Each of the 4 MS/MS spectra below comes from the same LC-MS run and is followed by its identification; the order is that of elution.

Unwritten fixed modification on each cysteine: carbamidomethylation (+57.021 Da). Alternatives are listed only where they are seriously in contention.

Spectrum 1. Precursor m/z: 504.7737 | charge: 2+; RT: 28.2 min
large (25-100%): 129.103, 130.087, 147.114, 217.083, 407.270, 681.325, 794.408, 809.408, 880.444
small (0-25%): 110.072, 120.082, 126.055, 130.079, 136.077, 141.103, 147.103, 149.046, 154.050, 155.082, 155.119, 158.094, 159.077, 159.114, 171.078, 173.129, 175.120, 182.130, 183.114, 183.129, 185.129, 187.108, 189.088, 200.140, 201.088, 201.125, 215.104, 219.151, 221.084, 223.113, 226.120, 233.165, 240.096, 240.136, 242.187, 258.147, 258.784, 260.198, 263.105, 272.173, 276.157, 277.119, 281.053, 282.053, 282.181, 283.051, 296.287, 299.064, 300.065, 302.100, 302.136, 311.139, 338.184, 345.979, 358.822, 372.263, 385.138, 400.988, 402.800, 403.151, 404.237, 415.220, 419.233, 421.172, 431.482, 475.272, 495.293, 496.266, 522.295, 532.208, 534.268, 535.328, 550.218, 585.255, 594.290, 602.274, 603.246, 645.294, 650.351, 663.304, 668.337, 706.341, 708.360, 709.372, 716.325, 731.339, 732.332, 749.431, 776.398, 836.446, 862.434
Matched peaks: 147.114 [y1], 260.198 [y2], 407.270 [y3], 522.295 [y4], 708.360 [y6], 809.408 [y7], 880.444 [y8], 200.140 [b2], 862.434 [b8], 129.103 [y1-H2O], 130.087 [y1-NH3], 242.187 [y2-H2O], 182.130 [b2-H2O], 183.114 [b2-NH3], 585.255 [b6-NH3], 731.339 [b7-H2O], 302.100 [int GED], 403.151 [int TGED], 120.082 [Imm-F]
Call: KATGEDFLK (0.99)
Matched intensity: 44% | Bonds covered: 7 of 8 | Measured neutral mass: 1007.533 Da

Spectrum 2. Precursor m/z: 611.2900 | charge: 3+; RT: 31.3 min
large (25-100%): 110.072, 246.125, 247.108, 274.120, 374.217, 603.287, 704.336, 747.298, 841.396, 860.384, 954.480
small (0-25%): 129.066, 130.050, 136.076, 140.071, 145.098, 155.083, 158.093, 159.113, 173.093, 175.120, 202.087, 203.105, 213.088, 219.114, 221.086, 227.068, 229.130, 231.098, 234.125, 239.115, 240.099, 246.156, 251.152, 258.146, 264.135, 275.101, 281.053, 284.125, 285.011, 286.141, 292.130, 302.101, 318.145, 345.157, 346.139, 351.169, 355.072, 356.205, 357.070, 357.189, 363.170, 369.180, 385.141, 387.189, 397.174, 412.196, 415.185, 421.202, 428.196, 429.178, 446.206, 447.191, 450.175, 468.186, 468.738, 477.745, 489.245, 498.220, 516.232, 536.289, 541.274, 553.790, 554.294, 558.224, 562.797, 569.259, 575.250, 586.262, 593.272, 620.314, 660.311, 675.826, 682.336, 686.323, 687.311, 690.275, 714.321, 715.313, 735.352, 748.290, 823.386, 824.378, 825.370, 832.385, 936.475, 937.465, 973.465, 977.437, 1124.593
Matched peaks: 175.120 [y1], 246.156 [y2], 374.217 [y3], 489.245 [y4], 603.287 [y5], 704.336 [y6], 841.396 [y7], 421.202 [y7^2], 954.480 [y8], 477.745 [y8^2], 1124.593 [y10], 562.797 [y10^2], 620.314 [y11^2], 735.352 [y13^2], 292.130 [b2], 363.170 [b3], 158.093 [y1-NH3], 229.130 [y2-NH3], 356.205 [y3-H2O], 357.189 [y3-NH3], 586.262 [y5-NH3], 686.323 [y6-H2O], 687.311 [y6-NH3], 823.386 [y7-H2O], 824.378 [y7-NH3], 412.196 [y7-H2O^2], 936.475 [y8-H2O], 468.738 [y8-H2O^2], 553.790 [y10-H2O^2], 675.826 [y12-H2O^2], 274.120 [b2-H2O], 275.101 [b2-NH3], 345.157 [b3-H2O], 346.139 [b3-NH3], 446.206 [b4-H2O], 447.191 [b4-NH3], 575.250 [b5-H2O], 690.275 [b6-H2O], 747.298 [b7-H2O], 748.290 [b7-NH3], 860.384 [b8-H2O], 973.465 [b9-H2O], 264.135 [a2], 145.098 [int AT-CO], 155.083 [int AT-H2O], 173.093 [int AT], 203.105 [int TE-CO], 213.088 [int TE-H2O], 231.098 [int TE], 239.115 [int HT], 251.152 [int IH], 286.141 [int DGL], 302.101 [int EDG], 415.185 [int EDGL], 429.178 [int NDQA], 468.186 [int HTND], 110.072 [Imm-H], 136.076 [Imm-Y], 554.294 [y10-H2O^2 iso1]
Call: QYATEDGLIHTNDQAR (0.90)
Matched intensity: 74% | Bonds covered: 12 of 15 | Measured neutral mass: 1830.848 Da

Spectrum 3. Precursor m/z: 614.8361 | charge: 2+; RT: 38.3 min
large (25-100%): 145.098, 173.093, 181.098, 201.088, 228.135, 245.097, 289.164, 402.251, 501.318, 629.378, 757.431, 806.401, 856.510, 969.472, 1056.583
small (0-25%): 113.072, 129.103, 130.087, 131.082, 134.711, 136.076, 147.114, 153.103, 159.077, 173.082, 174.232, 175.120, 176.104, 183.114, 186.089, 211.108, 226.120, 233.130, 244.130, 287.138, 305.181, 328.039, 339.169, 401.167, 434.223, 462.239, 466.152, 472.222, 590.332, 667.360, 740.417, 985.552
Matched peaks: 175.120 [y1], 289.164 [y2], 402.251 [y3], 501.318 [y4], 629.378 [y5], 757.431 [y6], 856.510 [y7], 985.552 [y8], 1056.583 [y9], 173.093 [b2], 244.130 [b3], 740.417 [y6-NH3], 226.120 [b3-H2O], 145.098 [a2], 201.088 [int AE], 228.135 [int VQ]
Call: TAAEVQQVLNR (0.99)
Matched intensity: 55% | Bonds covered: 9 of 10 | Measured neutral mass: 1227.658 Da

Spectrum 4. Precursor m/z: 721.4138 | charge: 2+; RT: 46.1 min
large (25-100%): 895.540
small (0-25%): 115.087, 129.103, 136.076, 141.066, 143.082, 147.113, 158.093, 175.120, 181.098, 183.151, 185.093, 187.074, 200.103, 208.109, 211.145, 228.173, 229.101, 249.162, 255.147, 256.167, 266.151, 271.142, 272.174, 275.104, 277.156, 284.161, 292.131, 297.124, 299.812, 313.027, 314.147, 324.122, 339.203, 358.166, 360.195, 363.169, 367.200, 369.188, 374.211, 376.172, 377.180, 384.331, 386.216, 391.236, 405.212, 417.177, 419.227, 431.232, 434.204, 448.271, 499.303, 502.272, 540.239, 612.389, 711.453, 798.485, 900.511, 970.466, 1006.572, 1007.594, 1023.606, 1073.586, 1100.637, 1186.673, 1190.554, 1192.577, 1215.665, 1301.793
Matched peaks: 175.120 [y1], 272.174 [y2], 386.216 [y3], 499.303 [y4], 612.389 [y5], 711.453 [y6], 798.485 [y7], 895.540 [y8], 448.271 [y8^2], 1023.606 [y9], 1186.673 [y10], 143.082 [b2], 256.167 [b3], 419.227 [b4], 158.093 [y1-NH3], 255.147 [y2-NH3], 369.188 [y3-NH3], 391.236 [y7-NH3^2], 1006.572 [y9-NH3], 115.087 [a2], 228.173 [a3], 185.093 [int PS], 249.162 [int IY-CO], 266.151 [int PSV-H2O], 277.156 [int IY], 284.161 [int PSV], 292.131 [int YQ], 405.212 [int IYQ], 136.076 [Imm-Y]
Call: AAIYQPSVILNPR (0.99)
Matched intensity: 73% | Bonds covered: 11 of 12 | Measured neutral mass: 1440.813 Da

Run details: The sample is from Homo sapiens. How were the ions fragmented? By HCD.